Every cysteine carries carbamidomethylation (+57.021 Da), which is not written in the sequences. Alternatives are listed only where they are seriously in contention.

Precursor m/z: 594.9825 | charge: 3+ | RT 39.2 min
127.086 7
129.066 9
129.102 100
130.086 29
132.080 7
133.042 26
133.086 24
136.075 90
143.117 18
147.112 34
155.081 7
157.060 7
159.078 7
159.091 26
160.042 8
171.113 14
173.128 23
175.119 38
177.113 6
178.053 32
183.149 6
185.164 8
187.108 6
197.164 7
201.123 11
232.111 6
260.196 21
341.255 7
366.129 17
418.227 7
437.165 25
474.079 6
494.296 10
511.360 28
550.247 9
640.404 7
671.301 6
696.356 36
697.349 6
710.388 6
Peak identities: y1-H2O at 129.10, y1-NH3 at 130.09, immonium C(cam) at 133.04, immonium Y at 136.08, y1 at 147.11, y2 at 260.20, b3 at 341.26, internal SDY at 366.13, internal SDYA at 437.17, y4 at 494.30, b5 at 511.36, b6 at 640.40, y6 at 696.36
First choice: KVIGIECSSISDYAIK
Reliability: 90%
PTMs: only the fixed ones
Formula: C78H131N19O26S
Error: +1.3 ppm
Backbone bonds with an ion: 7 of 15
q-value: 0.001
Neutral mass: 1781.926 Da
Order taken from the database: K1-I3, G4-I5, C7-I10, S11-D12, Y13-A14

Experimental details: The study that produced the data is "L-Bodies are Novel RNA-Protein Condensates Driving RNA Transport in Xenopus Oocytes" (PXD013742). The sample originates from Xenopus laevis. The proteins had been digested by trypsin. The instrument used was Q Exactive.